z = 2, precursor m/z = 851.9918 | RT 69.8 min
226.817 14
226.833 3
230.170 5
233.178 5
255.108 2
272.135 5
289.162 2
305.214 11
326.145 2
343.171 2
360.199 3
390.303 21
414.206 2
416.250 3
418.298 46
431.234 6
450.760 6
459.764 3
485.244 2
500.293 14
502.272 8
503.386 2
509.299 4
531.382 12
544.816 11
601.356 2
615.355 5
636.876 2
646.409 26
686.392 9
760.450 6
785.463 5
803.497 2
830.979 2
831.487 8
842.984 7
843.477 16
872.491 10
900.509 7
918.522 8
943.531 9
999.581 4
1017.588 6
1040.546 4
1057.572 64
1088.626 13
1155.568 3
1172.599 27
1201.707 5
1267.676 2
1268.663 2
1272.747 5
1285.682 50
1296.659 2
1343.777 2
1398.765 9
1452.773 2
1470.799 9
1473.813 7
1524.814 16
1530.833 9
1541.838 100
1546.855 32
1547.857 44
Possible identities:
1. (tmtpro)-IIDNASVAIAAANR, probability 99%
Monoisotopic mass: 1701.9698 Da
Mass error: -0.5 ppm
Bond coverage: 12 of 13
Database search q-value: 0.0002
Protein match: 2-methylcitrate dehydratase (Bd2500, Q6MKA6)
Organism: Bdellovibrio bacteriovorus
Labelled peaks:
272.135	y2-NH3+
289.162	y2+
305.214	intact tag
343.171	y3-NH3+
360.199	y3+
390.303	a1+
414.206	y4-NH3+
418.298	b1+
431.234	y4+
485.244	y5-NH3+
502.272	y5+
503.386	a2+
531.382	b2+
615.355	y6+
646.409	b3+
686.392	y7+
760.450	b4+
785.463	y8+
803.497	a5+
831.487	b5+
842.984	parent-H2O++
843.477	parent-NH3++
872.491	y9+
900.509	b6-H2O+
918.522	b6+
943.531	y10+
999.581	b7-H2O+
1017.588	b7+
1040.546	y11-NH3+
1057.572	y11+
1088.626	b8+
1155.568	y12-NH3+
1172.599	y12+
1201.707	b9+
1267.676	y13-H2O+
1268.663	y13-NH3+
1272.747	b10+
1285.682	y13+
1343.777	b11+

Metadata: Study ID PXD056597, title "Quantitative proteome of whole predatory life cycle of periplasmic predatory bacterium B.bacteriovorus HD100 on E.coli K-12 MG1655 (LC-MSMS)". The sample is from Bdellovibrio bacteriovorus HD100. Sample details: strain: HD100 and K-12 MG1655; material: cell pellet; genotype: wild type; medium: Ca/HEPES buffer. Protease used: trypsin. Acquired on Orbitrap Fusion Lumos.